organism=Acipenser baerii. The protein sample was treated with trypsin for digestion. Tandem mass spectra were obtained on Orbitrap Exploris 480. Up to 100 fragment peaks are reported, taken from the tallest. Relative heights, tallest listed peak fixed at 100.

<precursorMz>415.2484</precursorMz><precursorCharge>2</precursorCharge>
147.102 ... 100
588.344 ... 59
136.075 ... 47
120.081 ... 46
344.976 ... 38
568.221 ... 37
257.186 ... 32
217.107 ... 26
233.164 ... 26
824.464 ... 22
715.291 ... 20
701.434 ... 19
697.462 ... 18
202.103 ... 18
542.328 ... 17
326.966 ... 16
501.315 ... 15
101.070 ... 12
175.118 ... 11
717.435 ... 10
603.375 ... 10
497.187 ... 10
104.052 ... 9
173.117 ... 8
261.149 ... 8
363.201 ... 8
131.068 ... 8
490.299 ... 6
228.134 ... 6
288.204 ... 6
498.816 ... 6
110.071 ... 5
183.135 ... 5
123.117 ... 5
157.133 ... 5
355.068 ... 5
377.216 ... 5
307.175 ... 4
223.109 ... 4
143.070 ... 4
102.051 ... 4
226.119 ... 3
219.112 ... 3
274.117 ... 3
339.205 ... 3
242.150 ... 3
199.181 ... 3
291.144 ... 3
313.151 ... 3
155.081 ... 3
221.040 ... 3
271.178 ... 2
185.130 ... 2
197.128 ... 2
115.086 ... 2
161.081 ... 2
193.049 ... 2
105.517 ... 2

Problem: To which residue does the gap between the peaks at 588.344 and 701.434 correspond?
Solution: The gap comes to 113.090. The residue that fits is leucine or isoleucine (L/I), residue mass 113.084.

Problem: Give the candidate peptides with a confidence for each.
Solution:
1) GALSNVLR [high, 95%]

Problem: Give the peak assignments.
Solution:
  175.118 y1 +R
  288.204 y2 +L
  501.315 y4 +NV
  588.344 y5 +S
  701.434 y6 +L
  242.150 b3 +GAL
  271.178 y2-NH3
  101.070 a2

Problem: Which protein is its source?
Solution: ADP/ATP translocase (EOD39_10696, A0A444UFB3, Acipenser ruthenus), residues 272 to 279.

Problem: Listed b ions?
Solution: b3.

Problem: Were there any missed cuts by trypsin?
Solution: No missed sites.

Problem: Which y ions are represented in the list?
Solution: y1, y2, y4, y5 and y6.